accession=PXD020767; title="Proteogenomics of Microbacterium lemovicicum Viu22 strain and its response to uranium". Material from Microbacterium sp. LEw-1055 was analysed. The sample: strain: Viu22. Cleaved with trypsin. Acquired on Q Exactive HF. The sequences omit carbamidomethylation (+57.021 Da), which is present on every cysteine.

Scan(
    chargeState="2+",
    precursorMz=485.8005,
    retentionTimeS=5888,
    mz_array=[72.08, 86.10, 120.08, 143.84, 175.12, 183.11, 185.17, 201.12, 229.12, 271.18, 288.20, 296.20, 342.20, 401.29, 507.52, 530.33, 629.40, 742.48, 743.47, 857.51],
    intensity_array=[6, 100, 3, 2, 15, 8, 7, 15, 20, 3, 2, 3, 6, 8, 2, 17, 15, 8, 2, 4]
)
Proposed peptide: LDIVEILR [very strong, 99%]
Precursor error: +0.6 ppm | Intensity explained: 89% | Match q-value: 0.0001 | Measured neutral mass: 969.586 Da
Marked peaks: 175.12 y1, 288.20 y2, 401.29 y3, 530.33 y4, 629.40 y5, 742.48 y6, 857.51 y7, 229.12 b2, 342.20 b3, 271.18 y2-NH3, 201.12 a2, 72.08 immonium V, 86.10 immonium L/I